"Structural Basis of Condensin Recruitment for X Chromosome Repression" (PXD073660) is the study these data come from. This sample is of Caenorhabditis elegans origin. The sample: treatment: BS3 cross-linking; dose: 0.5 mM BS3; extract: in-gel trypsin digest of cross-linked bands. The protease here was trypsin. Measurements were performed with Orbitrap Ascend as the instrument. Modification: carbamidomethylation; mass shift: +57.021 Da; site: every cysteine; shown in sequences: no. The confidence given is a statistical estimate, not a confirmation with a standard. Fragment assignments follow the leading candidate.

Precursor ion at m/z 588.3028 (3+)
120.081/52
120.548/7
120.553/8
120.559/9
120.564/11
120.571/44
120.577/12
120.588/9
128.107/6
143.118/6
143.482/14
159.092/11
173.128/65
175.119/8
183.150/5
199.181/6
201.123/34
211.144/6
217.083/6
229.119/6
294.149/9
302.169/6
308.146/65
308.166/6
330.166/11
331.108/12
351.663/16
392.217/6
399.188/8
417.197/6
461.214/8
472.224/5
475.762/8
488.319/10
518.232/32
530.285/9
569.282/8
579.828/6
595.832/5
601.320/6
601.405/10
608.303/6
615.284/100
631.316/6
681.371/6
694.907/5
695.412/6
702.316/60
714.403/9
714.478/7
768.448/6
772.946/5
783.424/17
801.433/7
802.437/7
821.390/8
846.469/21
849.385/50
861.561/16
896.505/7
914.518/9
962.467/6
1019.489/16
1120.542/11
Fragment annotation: 175.12: y1, 461.21: y4, 518.23: y5, 615.28: y6, 308.15: y6++, 702.32: y7, 351.66: y7++, 849.39: y8, 962.47: y9, 1019.49: y10, 1120.54: y11, 201.12: b2, 302.17: b3, 417.20: b4, 530.29: b5, 801.43: b8, 914.52: b9, 399.19: b4-H2O, 783.42: b8-H2O, 896.51: b9-H2O, 173.13: a2, 217.08: int(TD), 229.12: int(DI), 330.17: int(ITD), 120.08: imm(F), 802.44: b8 13C
Ranking: {"SITDILTGLFSPGS[+27.9949]GNR": "85%", "something unlisted": "15%"}
Molecular formula: C76H123N21O27
Calculated mass: 1761.8897 Da
Intensity explained: 64%
Bonds covered: 13 of 16
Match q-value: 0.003
Source protein: Condensin complex subunit 1 (dpy-28, Q9U2M1)
Taxon: Caenorhabditis elegans
Order not fixed by the main ion series: S1-I2, S14-N16